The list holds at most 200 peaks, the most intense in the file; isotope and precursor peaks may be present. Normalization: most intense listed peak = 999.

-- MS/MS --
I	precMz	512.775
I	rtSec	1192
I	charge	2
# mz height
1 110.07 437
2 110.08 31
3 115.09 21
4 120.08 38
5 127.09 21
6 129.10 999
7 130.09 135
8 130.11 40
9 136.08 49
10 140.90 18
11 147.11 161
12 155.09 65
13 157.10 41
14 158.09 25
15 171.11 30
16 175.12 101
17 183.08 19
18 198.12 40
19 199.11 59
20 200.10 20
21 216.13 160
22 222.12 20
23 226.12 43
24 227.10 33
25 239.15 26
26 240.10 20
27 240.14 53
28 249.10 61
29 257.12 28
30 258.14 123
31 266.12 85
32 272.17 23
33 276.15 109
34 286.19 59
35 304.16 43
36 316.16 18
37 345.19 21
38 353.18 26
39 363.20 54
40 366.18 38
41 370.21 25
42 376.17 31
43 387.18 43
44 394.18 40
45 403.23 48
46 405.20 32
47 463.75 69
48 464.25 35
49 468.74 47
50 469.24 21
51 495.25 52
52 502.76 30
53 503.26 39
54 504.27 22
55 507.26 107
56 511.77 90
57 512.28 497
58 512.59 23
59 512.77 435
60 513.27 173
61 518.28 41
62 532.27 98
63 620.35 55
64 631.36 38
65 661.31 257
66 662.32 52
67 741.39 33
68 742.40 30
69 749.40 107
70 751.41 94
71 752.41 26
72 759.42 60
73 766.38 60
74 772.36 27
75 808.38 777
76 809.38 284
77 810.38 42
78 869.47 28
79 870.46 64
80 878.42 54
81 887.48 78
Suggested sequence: HQQLLEEK (confident)
Elemental formula: C44H73N13O15 | Calculated mass: 1023.5349 Da | Precursor neutral mass: 1023.535 Da | Order not fixed by the main ion series: none
Matched peaks: imm. H 110.07, y1-H2O 129.10, y1-NH3 130.09, y1-H2O iso1 130.11, y1 147.11, b2-NH3 249.10, y2-H2O 258.14, b2 266.12, y2 276.15, b3-H2O 376.17, y3-H2O 387.18, b3 394.18, y3 405.20, b4 507.26, parent²⁺ 512.77, parent²⁺ iso1 513.27, y4 518.28, b5 620.35, y5 631.36, b6 749.40, y6 759.42, y7-H2O 869.47, y7-NH3 870.46, b7 878.42, y7 887.48

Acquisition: Species in the dataset: Homo sapiens and Mus musculus. Recorded for this sample: strain: C57BL/6; material: cerebellum; genotype: Sacs knockout; extract: whole tissue lysate (8 M urea); method: Orbitrap Exploris 480. Enzyme used for proteolysis: trypsin. MS2 fragmentation method: HCD.